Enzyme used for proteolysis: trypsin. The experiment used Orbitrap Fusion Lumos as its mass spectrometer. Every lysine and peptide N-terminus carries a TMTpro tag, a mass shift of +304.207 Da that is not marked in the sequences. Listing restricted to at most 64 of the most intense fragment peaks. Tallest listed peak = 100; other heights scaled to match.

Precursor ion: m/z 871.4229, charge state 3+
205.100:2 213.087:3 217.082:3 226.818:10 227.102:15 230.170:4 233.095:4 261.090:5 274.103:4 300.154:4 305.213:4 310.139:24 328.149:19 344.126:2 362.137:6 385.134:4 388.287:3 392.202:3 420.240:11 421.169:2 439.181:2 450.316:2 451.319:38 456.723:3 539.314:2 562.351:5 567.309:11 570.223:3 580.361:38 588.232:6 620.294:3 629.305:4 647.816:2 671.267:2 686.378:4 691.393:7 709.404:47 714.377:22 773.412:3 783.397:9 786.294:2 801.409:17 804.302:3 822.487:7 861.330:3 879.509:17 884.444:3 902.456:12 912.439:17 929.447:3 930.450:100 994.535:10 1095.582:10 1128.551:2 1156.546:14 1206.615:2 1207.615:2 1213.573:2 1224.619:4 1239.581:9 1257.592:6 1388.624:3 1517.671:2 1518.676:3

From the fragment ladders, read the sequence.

With m/z 871.4229 and charge 3+, the precursor has a neutral mass of 2611.247 Da.

Reading the y ions from the C-terminus, with water plus a proton (19.018) as the start:
y1 451.319: +432.301 = K(+304.21)
y2 580.361: +129.042 = E
y3 709.404: +129.043 = E
y4 822.487: +113.083 = L/I
y5 879.509: +57.022 = G
y6 994.535: +115.026 = D
y7 1095.582: +101.047 = T
y8 1224.619: +129.037 = E
Beyond the last y ion, up to the whole peptide (MH+): 1387.64 = residues left unassigned

b series (read from the N-terminus; start 1.007, a proton):
b1 420.240: +419.233 = D with the terminal +304.21
b2 567.309: +147.069 = F
b3 714.377: +147.068 = F
b4 801.409: +87.032 = S
b5 930.450: +129.041 = E
b7 1156.546: +226.096 = maybe E + P; order not shown
b8 1257.592: +101.046 = T
b9 1388.624: +131.032 = M
b10 1517.671: +129.047 = E

So far the sequence reads DFFSE(226.096 Da)TMETDGLEEK, with masses in place of the unread parts. L = Leu or Ile.

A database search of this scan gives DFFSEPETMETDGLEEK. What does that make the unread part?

226.096 Da is PE, whose residues add up to 226.095.
Whole peptide: calculated 2611.250 Da, measured 2611.247.

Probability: 99%
Matched peaks: y(1) (451.319); y(2) (580.361); y(3) (709.404); y(4) (822.487); y(5) (879.509); y(6) (994.535); y(7) (1095.582); y(8) (1224.619); b(1) (420.240); b(2) (567.309); b(3) (714.377); b(4) (801.409); b(5) (930.450); b(7) (1156.546); b(8) (1257.592); b(9) (1388.624); b(10) (1517.671); y(2)-H2O (562.351); y(3)-H2O (691.393); y(8)-H2O (1206.615); b(4)-H2O (783.397); b(5)-H2O (912.439); b(8)-H2O (1239.581); a(2) (539.314); a(3) (686.378); a(4) (773.412); a(5) (902.456); a(7) (1128.551); int(TM-CO) (205.100); int(SE) (217.082); int(EP) (227.102); int(TM) (233.095); int(ME) (261.090); int(TDG) (274.103); int(GLE) (300.154); int(PET-H2O) (310.139); int(PET) (328.149); int(ETM-H2O) (344.126); int(ETM) (362.137); int(PETME) (588.232); intact tag (305.213); y(8)-H2O 13C (1207.615); b(10) 13C (1518.676)